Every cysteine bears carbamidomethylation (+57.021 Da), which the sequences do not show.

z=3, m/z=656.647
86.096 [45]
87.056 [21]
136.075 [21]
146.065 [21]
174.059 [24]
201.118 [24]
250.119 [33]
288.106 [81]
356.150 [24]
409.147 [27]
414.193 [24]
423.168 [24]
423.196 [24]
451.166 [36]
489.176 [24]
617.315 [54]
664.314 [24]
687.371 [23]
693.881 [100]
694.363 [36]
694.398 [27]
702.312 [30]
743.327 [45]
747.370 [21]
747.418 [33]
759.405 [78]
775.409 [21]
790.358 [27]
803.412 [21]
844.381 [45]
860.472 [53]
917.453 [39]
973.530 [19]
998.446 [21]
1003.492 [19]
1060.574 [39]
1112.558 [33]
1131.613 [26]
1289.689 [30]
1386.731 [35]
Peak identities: 860.472 -> y7, 1060.574 -> y9 +SL, 1131.613 -> y10 +A, 1289.689 -> y12 +GT, 1386.731 -> y13 +P, 693.881 -> y13²⁺, 759.405 -> y14²⁺ +M, 174.059 -> b1 +(+42.01)-M, 288.106 -> b2 +N, 451.166 -> b3 +Y, 146.065 -> a1, 423.168 -> a3, 86.096 -> L/I immonium, 87.056 -> N immonium, 136.075 -> Y immonium
Call: (+42.01)-MNYMPGTASLIEDIDKK (99%)
Calculated mass: 1966.9380 Da; Explained intensity: 47%; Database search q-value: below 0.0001; Organism: Homo sapiens; Order taken from the database: G6-T7, S9-L10, I11-K17

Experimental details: The sample was prepared from Homo sapiens. Recorded for this sample: material: induced pluripotent stem cells; strain: 32R1-P32. Enzymatic digestion was performed using trypsin. Recorded on TripleTOF 5600.